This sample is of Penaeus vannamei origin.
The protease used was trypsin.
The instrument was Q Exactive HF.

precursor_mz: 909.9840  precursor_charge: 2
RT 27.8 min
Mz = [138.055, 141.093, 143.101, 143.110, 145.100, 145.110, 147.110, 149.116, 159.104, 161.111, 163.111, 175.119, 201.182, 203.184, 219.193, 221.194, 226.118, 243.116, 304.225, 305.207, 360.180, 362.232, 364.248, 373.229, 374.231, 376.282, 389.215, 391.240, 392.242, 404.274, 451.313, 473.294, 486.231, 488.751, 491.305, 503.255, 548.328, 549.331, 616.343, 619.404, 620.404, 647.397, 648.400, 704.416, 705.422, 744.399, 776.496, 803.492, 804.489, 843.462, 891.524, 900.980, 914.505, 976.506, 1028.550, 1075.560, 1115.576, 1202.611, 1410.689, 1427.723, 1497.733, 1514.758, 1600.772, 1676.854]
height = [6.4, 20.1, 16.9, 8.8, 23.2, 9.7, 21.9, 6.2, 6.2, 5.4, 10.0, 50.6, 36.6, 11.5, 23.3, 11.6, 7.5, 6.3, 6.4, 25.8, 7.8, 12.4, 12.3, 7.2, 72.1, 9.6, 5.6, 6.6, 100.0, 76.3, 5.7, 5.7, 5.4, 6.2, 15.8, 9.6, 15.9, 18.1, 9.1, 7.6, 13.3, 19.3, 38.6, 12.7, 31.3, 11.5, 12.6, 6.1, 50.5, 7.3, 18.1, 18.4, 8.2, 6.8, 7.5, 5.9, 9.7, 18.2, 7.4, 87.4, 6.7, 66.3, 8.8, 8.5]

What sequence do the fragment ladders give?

The precursor appears at m/z 909.9840 with charge 2+; its neutral mass is 1817.953 Da.

y ions, from the C-terminus, starting at water plus a proton (19.018):
y1 175.119: +156.101 = R
y3 389.215: +214.096 = a gap, perhaps D + V
y4 503.255: +114.040 = N
y5 616.343: +113.088 = L/I
y6 744.399: +128.056 = Q
y7 843.462: +99.063 = V
y8 914.505: +71.043 = A
y9 1028.550: +114.045 = N
y10 1115.576: +87.026 = S
y11 1202.611: +87.035 = S
y13 1427.723: +225.112 = a gap, perhaps P + Q
Intact peptide (MH+) less the final y ion: 391.24 = S with the terminal +304.21

b ladder, read from the N-terminal end, beginning with a proton (1.007):
b1 392.242: +391.235 = S with the terminal +304.21
b? 976.506: +584.264 = an unresolved gap
b? 1075.560: +99.054 = V

The steps fix (+304.21)-S[225.112]SSNAVQLN[214.096]R, where a mass stands for residues that they leave open. Leu and Ile weigh the same, so both are written L.

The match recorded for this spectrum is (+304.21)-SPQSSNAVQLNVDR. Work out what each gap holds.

PQ accounts for the 225.112 gap (calc. 225.111).
VD accounts for the 214.096 gap (calc. 214.095).
The whole peptide comes to 1817.954 Da, against 1817.953 measured.

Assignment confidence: 99%
Interpreted peaks: {"y1": 175.119, "a1": 364.248, "y3": 389.215, "b1": 392.242, "y4-NH3": 486.231, "y4": 503.255, "y5": 616.343, "y6": 744.399, "y7": 843.462, "prec-H2O²⁺": 900.980, "y8": 914.505, "b7": 976.506, "y9": 1028.550, "b8": 1075.560, "y10": 1115.576, "y11": 1202.611, "y13-NH3": 1410.689, "y13": 1427.723}